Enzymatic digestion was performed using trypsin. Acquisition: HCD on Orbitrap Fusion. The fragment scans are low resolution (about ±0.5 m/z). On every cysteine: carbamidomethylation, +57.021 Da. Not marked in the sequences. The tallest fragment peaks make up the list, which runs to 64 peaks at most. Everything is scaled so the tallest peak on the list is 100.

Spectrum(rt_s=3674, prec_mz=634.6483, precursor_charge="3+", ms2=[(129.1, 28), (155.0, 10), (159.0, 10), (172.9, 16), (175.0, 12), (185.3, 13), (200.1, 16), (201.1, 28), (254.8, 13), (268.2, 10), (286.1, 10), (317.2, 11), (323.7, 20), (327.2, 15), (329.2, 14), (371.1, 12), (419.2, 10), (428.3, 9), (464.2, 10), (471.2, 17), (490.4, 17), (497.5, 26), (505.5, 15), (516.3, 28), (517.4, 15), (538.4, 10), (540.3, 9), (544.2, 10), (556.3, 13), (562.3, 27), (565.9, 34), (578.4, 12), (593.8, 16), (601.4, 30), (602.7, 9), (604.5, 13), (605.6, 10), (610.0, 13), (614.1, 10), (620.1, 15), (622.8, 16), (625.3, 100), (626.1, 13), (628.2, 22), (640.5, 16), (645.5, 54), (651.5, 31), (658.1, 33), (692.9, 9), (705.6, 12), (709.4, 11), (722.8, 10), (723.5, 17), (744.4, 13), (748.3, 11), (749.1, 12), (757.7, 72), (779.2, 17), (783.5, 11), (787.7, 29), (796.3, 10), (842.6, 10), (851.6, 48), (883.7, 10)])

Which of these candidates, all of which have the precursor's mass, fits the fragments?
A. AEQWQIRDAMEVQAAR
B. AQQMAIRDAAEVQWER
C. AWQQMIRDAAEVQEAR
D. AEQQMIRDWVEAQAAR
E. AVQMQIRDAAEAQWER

Candidate D, AEQQMIRDWVEAQAAR.

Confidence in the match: very high
Ion assignments: {"y6+": 645.5, "y14++": 851.6, "y11++": 658.1, "y10++": 601.4, "y13++": 787.7, "y5+": 516.3, "b2+": 201.1, "y12++": 723.5, "b3+": 329.2, "y7+": 744.4, "y1+": 175.0, "y3+": 317.2, "imm. W": 159.0}